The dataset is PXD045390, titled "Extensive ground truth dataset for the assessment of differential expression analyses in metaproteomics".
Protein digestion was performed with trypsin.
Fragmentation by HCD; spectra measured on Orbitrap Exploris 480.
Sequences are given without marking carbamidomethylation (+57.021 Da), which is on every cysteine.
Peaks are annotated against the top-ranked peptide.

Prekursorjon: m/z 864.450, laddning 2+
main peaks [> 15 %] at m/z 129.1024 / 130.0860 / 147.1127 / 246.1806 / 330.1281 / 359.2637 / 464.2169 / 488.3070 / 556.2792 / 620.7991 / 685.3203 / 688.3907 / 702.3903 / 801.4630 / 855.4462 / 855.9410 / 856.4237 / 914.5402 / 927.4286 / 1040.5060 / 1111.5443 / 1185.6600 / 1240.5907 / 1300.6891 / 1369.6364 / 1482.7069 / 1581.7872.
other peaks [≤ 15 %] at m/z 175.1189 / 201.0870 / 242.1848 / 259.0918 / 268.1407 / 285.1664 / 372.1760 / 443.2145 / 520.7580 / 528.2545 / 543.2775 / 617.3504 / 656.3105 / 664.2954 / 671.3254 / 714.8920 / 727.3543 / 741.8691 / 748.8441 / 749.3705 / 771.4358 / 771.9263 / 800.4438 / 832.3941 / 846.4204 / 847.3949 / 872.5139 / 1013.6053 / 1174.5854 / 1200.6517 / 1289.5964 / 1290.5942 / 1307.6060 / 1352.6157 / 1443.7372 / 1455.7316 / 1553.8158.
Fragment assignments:
- 147.1127: y1
- 246.1806: y2
- 359.2637: y3
- 488.3070: y4
- 617.3504: y5
- 688.3907: y6
- 801.4630: y7
- 872.5139: y8
- 1200.6517: y11
- 1443.7372: y13
- 285.1664: b2
- 528.2545: b4
- 656.3105: b5
- 727.3543: b6
- 927.4286: b8
- 464.2169: b8²⁺
- 1040.5060: b9
- 520.7580: b9²⁺
- 1111.5443: b10
- 556.2792: b10²⁺
- 1240.5907: b11
- 620.7991: b11²⁺
- 1369.6364: b12
- 685.3203: b12²⁺
- 1482.7069: b13
- 741.8691: b13²⁺
- 1581.7872: b14
- 129.1024: y1-H2O
- 130.0860: y1-NH3
- 268.1407: b2-NH3
- 1352.6157: b12-NH3
- 855.4462: precursor-H2O²⁺
- 855.9410: precursor-NH3²⁺
- 201.0870: internal-AE
- 259.0918: internal-EE
- 330.1281: internal-AEE
- 372.1760: internal-EEL
- 443.2145: internal-IAEE
Leading candidate: QRNEQAEAIAEELVK
Chance of being right: 99%
Close rivals: none
Modifications: none | Share of listed intensity explained: 75% | Bonds covered: 12 of 14 | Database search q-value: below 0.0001 | Observed mass: 1726.885 Da | Residues whose order the peaks leave open: Q1-R2, N3-E4